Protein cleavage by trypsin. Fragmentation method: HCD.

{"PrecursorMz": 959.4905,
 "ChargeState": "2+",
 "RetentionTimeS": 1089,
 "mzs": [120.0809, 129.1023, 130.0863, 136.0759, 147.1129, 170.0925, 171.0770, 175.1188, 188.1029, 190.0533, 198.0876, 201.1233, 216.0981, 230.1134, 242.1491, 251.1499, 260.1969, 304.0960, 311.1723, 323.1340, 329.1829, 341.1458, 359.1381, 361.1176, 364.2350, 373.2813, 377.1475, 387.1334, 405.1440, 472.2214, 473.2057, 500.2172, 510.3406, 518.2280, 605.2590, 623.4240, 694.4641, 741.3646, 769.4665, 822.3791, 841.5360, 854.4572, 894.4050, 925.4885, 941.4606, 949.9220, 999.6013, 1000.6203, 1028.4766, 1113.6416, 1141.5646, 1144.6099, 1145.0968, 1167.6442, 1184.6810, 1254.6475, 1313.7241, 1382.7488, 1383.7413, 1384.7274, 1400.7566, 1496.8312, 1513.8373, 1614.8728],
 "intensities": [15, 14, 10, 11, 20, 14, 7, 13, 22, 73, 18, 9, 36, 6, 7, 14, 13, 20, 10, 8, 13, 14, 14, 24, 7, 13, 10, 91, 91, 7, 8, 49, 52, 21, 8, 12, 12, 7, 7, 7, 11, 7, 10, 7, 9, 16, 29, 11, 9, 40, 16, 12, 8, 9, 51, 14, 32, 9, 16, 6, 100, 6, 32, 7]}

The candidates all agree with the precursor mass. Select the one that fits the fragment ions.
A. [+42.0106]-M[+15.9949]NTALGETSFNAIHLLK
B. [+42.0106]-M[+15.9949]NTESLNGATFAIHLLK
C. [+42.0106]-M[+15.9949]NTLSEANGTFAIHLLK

C fits best. Per candidate, the matched b and y ions number 11 for A, 13 for B and 19 for C.

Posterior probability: 99%
Fragment annotation: 1400.7566 y13, 405.1440 b3, 387.1334 b3-H2O, 190.0533 b1, 510.3406 y4, 1184.6810 y11, 500.2172 b4-H2O, 1113.6416 y10, 216.0981 int. NT, 1513.8373 y14, 1313.7241 y12, 999.6013 y9, 188.1029 int. NT-CO, 518.2280 b4, 304.0960 b2, 147.1129 y1, 198.0876 int. NT-H2O, 120.0809 imm. F, 251.1499 int. IH, 129.1023 y1-H2O, 341.1458 b3-CH4SO, 260.1969 y2, 329.1829 int. NTL, 373.2813 y3, 623.4240 y5, 694.4641 y6, 841.5360 y7, 377.1475 a3, 311.1723 int. NTL-H2O, 130.0863 y1-NH3, 1167.6442 y11-NH3, 1382.7488 y13-H2O, 201.1233 int. LS, 605.2590 b5, 364.2350 int. IHL, 1614.8728 y15